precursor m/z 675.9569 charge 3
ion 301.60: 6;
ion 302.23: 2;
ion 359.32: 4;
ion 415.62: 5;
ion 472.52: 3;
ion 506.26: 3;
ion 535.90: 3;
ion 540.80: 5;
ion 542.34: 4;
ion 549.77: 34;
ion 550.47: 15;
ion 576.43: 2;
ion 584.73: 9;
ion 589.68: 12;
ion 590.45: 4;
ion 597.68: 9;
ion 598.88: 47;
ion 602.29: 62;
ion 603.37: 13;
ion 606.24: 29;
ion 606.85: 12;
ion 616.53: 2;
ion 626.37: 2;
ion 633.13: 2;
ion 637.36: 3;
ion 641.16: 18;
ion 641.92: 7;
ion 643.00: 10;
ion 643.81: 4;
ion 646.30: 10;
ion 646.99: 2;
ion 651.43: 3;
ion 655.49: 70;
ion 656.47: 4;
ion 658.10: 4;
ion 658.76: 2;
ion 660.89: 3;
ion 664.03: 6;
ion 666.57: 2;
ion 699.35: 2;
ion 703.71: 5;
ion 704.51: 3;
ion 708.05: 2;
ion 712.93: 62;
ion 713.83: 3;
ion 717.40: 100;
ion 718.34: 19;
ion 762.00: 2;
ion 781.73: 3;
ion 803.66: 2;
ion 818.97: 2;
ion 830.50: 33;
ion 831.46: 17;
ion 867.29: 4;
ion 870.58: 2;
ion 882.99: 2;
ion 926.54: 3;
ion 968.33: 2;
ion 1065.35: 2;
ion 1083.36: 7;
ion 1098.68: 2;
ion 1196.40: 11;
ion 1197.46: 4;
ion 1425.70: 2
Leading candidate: GQYHDS[+79.9663]VTDIIDPDQSR 0.85; GQY[+79.9663]HDSVTDIIDPDQSR 0.15
Elemental formula: C81H125N24O35P | Theoretical neutral mass: 2024.8477 Da | Intensity explained: 77% | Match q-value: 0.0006 | Precursor neutral mass: 2024.849 Da | Residues whose order the peaks leave open: G1-D5, S6-V7, P13-R17
Ions assigned (best match): 359.32 [y6²⁺] | 415.62 [y7²⁺] | 472.52 [y8²⁺] | 542.34 [b9²⁺] | 549.77 [b10-H3PO4²⁺] | 589.68 [b10-H2O²⁺] | 598.88 [b10²⁺] | 602.29 [y5] | 603.37 [y5 isotope] | 606.24 [b11-H3PO4²⁺] | 646.30 [b11-H2O²⁺] | 655.49 [b11²⁺] | 664.03 [b12-H3PO4²⁺] | 699.35 [y6-H2O] | 712.93 [b12²⁺] | 717.40 [y6] | 718.34 [y6 isotope] | 830.50 [y7] | 831.46 [y7 isotope] | 867.29 [b7] | 968.33 [b8] | 1083.36 [b9] | 1196.40 [b10] | 1197.46 [b10 isotope] | 1425.70 [y12]

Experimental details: The sample was sourced from Arabidopsis thaliana. Digestion enzyme: trypsin. Measurements were performed with LTQ Orbitrap as the instrument. The fragment scans are low resolution (about ±0.5 m/z).